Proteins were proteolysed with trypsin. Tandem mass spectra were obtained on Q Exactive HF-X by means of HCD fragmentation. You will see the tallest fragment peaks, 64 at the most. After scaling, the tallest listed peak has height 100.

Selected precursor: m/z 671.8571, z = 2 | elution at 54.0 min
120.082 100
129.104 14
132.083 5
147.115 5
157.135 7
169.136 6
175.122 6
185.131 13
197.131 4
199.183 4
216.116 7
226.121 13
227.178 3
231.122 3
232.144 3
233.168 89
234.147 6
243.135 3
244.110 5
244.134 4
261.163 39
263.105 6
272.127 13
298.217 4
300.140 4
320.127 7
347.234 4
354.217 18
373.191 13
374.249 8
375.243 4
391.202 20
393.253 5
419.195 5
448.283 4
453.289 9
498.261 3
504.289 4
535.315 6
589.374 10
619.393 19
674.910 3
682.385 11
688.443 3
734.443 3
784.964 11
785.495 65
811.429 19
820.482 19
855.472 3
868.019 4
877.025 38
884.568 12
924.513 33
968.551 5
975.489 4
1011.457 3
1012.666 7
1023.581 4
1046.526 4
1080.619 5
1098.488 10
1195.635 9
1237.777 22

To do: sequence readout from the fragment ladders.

The neutral mass calculated from the precursor m/z 671.8571 and charge 2+ is 1341.700 Da.

The y ions, taken from the C-terminus, build up from water plus a proton (19.018):
y1 147.115: +128.097 = K
y2 234.147: +87.032 = S
y3 347.234: +113.087 = L/I
y4 448.283: +101.049 = T
y5 535.315: +87.032 = S
y6 682.385: +147.070 = F
y7 811.429: +129.044 = E
y8 924.513: +113.084 = L/I
y9 1023.581: +99.068 = V
y11 1195.635: +172.054 = a gap (could be D + G, in either order)
Remainder from the last y ion to MH+: 147.07 = F

The b-ion series, read from the N-terminus, with a start of 1.007 (one proton):
b2 263.105: +262.098 = a gap (could be D + F, or M + M, in either order)
b3 320.127: +57.022 = G
b4 419.195: +99.068 = V

Joining the ladders at b 263.105 and y 1195.635: 115.03 = perhaps D

Sequence with mass gaps: F[115.03]GVLEFSTLSK. Read L as L or I.

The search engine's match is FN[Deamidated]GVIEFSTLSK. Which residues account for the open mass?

N[Deamidated] weighs 115.027, for the gap of 115.03.
Total: 1341.682 Da calculated, 1341.700 Da from the precursor.

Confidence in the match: 99%
Fragment assignments:
147.12,y1+
234.15,y2+
347.23,y3+
448.28,y4+
535.32,y5+
682.39,y6+
811.43,y7+
924.51,y8+
1023.58,y9+
1195.64,y11+
263.11,b2+
320.13,b3+
419.20,b4+
129.10,y1-H2O+
391.20,a4+
272.13,internal N[Deamidated]GV
120.08,F immonium